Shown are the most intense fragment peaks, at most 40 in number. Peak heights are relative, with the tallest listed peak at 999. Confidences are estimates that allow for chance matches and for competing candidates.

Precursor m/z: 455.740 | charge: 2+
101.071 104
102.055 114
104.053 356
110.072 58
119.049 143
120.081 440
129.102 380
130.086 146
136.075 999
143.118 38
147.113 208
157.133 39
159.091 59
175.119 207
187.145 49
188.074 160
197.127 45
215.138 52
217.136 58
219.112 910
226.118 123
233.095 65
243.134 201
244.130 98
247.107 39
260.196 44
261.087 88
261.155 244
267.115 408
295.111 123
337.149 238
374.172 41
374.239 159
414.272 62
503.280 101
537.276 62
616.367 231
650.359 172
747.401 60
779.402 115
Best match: YMIELNK (good)
Modifications: none | Share of listed intensity explained: 54% | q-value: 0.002 | Measured neutral mass: 909.465 Da
Interpreted peaks: 136.075 is Imm-Y | 267.115 is a2 | 129.102 is y1-H2O | 104.053 is Imm-M | 261.155 is y2 | 616.367 is y5 | 147.113 is y1 | 243.134 is internal-IE | 374.239 is y3 | 130.086 is y1-NH3 | 295.111 is b2 | 102.055 is Imm-E | 503.280 is y4 | 244.130 is y2-NH3 | 747.401 is y6 | 215.138 is internal-IE-CO | 374.172 is internal-MIE

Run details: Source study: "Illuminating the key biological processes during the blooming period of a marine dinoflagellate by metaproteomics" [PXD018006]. Material from Prorocentrum donghaiense was analysed. Conditions of this sample: material: cells (field phytoplankton); setting: coastal sea, dinoflagellate bloom area; extract: tryptic peptides, high-pH reversed-phase fraction. Peptides were generated by digestion with trypsin. Instrument: Q Exactive HF (fragmentation by HCD).